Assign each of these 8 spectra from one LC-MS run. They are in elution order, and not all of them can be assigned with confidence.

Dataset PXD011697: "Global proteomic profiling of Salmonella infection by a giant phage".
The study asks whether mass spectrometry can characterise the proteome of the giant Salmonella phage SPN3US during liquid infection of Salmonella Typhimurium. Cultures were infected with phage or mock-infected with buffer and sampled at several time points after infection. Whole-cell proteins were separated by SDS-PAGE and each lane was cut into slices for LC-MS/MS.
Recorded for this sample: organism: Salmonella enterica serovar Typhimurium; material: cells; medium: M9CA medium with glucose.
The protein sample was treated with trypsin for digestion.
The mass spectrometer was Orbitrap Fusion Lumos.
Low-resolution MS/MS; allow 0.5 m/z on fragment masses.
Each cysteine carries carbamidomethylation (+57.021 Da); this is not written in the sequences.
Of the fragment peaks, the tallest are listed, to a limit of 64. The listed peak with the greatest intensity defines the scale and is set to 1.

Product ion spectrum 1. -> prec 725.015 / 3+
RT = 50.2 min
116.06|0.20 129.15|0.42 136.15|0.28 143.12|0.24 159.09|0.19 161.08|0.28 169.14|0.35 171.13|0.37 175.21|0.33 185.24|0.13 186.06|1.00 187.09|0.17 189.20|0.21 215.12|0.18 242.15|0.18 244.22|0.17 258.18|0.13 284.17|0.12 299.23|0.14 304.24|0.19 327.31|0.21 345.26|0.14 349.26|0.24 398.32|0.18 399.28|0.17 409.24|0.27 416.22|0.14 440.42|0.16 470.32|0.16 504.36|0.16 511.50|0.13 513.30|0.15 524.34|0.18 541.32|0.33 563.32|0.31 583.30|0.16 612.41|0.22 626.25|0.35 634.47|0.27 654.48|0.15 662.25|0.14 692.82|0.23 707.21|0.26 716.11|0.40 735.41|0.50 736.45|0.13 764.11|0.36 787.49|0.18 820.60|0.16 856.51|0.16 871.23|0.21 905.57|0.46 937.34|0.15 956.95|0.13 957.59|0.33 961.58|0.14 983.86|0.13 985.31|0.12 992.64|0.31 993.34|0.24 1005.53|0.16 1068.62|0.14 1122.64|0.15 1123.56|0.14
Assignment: STAGDTLFEKHEGFKDAYR selected as M+1
Certainty: 99%
Fragment matches: 136.15 [imm Y]; 161.08 [a2]; 171.13 [b2-H2O]; 175.21 [y1]; 189.20 [b2]; 242.15 [b3-H2O]; 299.23 [b4-H2O]; 409.24 [y3]; 524.34 [y4]; 626.25 [y10++]; 662.25 [y17+++]; 764.11 [y12++]; 820.60 [y13++]; 856.51 [y7]; 871.23 [y14++]; 956.95 [y16++]; 985.31 [y8]; 992.64 [y17++]; 1122.64 [y9]

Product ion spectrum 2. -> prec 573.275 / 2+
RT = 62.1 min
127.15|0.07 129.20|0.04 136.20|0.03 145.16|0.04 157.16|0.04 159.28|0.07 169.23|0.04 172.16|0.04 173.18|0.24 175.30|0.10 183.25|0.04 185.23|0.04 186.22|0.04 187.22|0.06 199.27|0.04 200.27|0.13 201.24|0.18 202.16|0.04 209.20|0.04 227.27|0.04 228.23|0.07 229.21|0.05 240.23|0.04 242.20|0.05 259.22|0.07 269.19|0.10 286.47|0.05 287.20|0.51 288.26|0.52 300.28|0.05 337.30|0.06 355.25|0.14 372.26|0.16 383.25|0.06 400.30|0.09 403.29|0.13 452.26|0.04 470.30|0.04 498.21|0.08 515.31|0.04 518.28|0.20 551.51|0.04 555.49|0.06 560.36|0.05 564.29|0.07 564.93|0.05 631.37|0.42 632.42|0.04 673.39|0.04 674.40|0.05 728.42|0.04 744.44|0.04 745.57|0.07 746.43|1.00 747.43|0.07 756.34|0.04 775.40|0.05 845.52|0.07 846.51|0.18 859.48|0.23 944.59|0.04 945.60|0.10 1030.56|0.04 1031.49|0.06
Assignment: N(+0.98)GNIDLDDLR
Certainty: 95%
Fragment matches: 145.16 [a2]; 157.16 [y1-H2O]; 173.18 [b2]; 175.30 [y1]; 259.22 [a3]; 269.19 [b3-H2O]; 287.20 [b3]; 288.26 [y2]; 372.26 [a4]; 383.25 [b4-NH3]; 400.30 [b4]; 403.29 [y3]; 498.21 [b5-NH3]; 515.31 [b5]; 518.28 [y4]; 564.29 [prec-H2O++]; 631.37 [y5]; 632.42 [y5 13C]; 728.42 [y6-H2O]; 746.43 [y6]; 747.43 [y6 13C]; 859.48 [y7]; 1030.56 [y9]

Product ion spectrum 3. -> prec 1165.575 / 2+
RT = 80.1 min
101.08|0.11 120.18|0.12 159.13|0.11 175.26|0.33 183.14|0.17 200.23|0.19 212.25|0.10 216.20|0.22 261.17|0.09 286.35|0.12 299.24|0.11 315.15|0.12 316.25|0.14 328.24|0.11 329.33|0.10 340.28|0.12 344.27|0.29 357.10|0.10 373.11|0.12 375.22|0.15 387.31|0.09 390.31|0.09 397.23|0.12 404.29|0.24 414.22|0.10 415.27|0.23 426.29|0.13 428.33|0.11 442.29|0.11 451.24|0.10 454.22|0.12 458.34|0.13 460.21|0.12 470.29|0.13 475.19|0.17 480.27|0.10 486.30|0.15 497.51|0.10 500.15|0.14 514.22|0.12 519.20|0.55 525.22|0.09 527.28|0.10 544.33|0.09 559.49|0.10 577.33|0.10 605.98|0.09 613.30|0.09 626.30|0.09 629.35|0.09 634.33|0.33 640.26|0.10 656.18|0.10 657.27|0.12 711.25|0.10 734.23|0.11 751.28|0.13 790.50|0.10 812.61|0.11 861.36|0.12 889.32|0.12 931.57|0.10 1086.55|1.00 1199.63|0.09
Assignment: SQQAVDLFNQLPQNLN(+0.98)DTQR
Certainty: 98%
Fragment matches: 120.18 [imm F]; 175.26 [y1]; 216.20 [b2]; 316.25 [a3]; 344.27 [b3]; 387.31 [a4 or y3-NH3]; 397.23 [b4-H2O]; 404.29 [y3]; 415.27 [b4]; 486.30 [a5]; 514.22 [b5]; 519.20 [y4]; 629.35 [b6]; 634.33 [y5]; 861.36 [y7]; 889.32 [b8]; 1086.55 [y9]; 1199.63 [y10]

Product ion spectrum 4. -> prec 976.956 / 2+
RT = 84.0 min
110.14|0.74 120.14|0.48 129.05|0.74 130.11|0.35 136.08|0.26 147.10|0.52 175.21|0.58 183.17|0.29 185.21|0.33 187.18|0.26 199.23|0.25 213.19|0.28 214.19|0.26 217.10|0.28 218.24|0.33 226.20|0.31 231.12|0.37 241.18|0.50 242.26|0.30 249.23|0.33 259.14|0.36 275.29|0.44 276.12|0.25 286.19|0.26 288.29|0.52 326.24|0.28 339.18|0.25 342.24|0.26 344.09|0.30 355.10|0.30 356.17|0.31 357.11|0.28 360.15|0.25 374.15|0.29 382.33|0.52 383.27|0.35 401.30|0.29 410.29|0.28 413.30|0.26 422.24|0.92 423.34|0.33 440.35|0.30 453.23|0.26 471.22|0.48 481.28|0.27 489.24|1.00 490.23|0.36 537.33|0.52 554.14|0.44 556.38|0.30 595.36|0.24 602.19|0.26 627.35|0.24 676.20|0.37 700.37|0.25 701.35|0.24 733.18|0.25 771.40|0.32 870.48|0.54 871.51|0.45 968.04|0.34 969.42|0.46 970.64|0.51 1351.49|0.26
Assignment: (+43.01)-SEDDLPFHVVAYDFGAK
Certainty: 70%
Fragment matches: 110.14 [imm H]; 120.14 [imm F]; 129.05 [y1-H2O]; 136.08 [imm Y]; 147.10 [y1]; 218.24 [y2]; 275.29 [y3]; 422.24 [y4]; 423.34 [y4 13C]; 537.33 [y5]; 554.14 [y10++]; 627.35 [y11++ or b11++]; 676.20 [y12++]; 700.37 [y6 or b6]; 771.40 [y7]; 870.48 [y8]; 968.04 [prec-H2O++]; 969.42 [y9]

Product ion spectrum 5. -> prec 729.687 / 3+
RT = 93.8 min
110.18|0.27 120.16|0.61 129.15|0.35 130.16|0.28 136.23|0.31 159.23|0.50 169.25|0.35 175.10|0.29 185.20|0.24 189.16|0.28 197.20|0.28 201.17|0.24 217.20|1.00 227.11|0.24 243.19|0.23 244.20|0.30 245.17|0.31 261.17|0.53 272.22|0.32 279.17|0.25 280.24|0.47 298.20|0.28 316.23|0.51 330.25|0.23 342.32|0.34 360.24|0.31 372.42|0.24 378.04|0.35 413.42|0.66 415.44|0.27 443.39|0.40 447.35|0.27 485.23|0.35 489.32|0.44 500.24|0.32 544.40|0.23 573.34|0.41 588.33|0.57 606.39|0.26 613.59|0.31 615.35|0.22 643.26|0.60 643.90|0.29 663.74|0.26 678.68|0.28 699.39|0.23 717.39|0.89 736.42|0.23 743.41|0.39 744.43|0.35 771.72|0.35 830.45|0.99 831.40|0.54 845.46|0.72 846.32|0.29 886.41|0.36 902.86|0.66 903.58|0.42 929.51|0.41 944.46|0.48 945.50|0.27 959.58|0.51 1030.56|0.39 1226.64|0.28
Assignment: SEIPFAWAPGWNSPQAWNK selected as M+1
Certainty: 95%
Fragment matches: 120.16 [imm F]; 129.15 [y1-H2O]; 159.23 [imm W]; 189.16 [a2]; 217.20 [b2]; 243.19 [y2-H2O]; 244.20 [y2-NH3]; 261.17 [y2]; 330.25 [b3]; 372.42 [y6++]; 447.35 [y3]; 500.24 [b9++ or y4-H2O]; 643.26 [y11++]; 678.68 [y12++ or b12++]; 743.41 [y6]; 771.72 [y13++]; 830.45 [y7]; 944.46 [y8]; 945.50 [y8 13C]

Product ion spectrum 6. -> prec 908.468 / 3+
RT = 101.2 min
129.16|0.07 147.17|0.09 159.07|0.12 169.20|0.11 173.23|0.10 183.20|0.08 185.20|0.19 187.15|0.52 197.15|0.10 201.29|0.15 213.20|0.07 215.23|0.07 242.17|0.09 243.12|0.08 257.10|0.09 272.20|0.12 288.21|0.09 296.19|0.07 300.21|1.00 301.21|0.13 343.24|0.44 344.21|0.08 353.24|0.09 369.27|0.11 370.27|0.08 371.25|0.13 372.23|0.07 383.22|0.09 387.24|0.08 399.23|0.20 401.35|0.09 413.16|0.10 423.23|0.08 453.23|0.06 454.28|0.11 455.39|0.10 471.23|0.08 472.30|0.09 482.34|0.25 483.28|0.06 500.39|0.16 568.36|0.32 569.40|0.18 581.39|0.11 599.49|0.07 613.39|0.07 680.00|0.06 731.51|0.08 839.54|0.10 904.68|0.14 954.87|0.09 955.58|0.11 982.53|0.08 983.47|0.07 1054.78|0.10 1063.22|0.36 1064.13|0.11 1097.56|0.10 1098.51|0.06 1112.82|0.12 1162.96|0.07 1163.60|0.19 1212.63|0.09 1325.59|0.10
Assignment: GELVTVSETLQQILDN(+0.98)HNYPQPVK
Certainty: 50%
Could also be: GELVTVSETLQQILDNHN(+0.98)YPQPVK [45%]
The doubt is over which residue is modified.
Fragment matches (first sequence): 129.16 [y1-H2O]; 147.17 [y1]; 159.07 [a2]; 187.15 [b2]; 272.20 [a3]; 300.21 [b3]; 343.24 [y3]; 371.25 [a4]; 399.23 [b4]; 423.23 [y7++]; 453.23 [y4-H2O]; 454.28 [y4-NH3]; 471.23 [y4]; 472.30 [a5]; 482.34 [b5-H2O]; 483.28 [b5-H2O 13C]; 500.39 [b5]; 568.36 [y5]; 581.39 [b6-H2O]; 599.49 [b6]; 680.00 [y17+++]; 731.51 [y6]; 904.68 [y15++]; 954.87 [y16++]; 982.53 [y8]; 1063.22 [y18++]; 1097.56 [y9]; 1098.51 [y9 13C]; 1112.82 [y19++]; 1162.96 [y20++]; 1212.63 [y10]; 1325.59 [y11]

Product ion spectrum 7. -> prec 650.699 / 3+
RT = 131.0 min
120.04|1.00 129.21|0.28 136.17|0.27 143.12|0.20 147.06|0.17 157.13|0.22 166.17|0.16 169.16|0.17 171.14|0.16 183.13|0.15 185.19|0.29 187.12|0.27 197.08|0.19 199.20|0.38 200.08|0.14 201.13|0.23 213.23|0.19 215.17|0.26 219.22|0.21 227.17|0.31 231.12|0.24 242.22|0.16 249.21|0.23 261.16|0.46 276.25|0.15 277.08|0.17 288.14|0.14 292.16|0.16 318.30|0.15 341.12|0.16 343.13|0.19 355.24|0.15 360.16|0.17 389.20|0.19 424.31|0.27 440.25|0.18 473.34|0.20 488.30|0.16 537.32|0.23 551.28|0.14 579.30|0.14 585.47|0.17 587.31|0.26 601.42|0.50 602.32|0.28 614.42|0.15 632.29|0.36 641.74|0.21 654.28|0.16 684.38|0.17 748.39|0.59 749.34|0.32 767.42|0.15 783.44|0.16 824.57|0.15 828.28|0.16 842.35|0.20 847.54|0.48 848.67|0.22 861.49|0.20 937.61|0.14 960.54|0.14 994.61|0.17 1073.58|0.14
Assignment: LTEGASILGLFVM(+15.99)GALVNK selected as M+1
Certainty: 90%
Fragment matches: 120.04 [imm F]; 147.06 [y1]; 187.12 [a2]; 215.17 [b2]; 261.16 [y2]; 360.16 [y3]; 424.31 [y8++]; 473.34 [y4]; 601.42 [y6]; 748.39 [y7]; 749.34 [y7 13C]; 767.42 [b8-H2O]; 847.54 [y8]; 848.67 [y8 13C]; 937.61 [b10-H2O]; 994.61 [y9]

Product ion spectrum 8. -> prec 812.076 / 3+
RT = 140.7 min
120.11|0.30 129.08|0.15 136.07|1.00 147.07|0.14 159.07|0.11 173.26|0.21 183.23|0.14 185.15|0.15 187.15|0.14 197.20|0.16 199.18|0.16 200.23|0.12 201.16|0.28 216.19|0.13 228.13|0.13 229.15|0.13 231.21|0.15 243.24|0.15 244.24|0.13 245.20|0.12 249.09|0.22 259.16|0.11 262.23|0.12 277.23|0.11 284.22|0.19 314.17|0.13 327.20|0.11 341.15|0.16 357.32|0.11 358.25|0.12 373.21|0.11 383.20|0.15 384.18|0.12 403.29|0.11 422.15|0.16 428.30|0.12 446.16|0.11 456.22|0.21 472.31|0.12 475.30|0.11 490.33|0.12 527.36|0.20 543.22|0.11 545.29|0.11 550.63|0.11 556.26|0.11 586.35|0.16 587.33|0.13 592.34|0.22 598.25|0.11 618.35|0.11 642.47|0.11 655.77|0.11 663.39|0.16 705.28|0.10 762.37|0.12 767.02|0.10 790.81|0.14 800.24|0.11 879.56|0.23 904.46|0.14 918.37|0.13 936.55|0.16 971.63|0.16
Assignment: EFNTAIIM(+15.99)ITHDLGVVAGICDK selected as M+1
Certainty: 99%
Fragment matches: 120.11 [imm F]; 147.07 [y1]; 249.09 [a2]; 262.23 [y2]; 277.23 [b2]; 373.21 [b3-H2O]; 422.15 [y3]; 545.29 [b5-H2O]; 592.34 [y5]; 642.47 [y12++]; 663.39 [y6]; 762.37 [y7]; 879.56 [y16++]; 918.37 [y9 or b8-H2O]; 936.55 [b8]; 971.63 [y18++]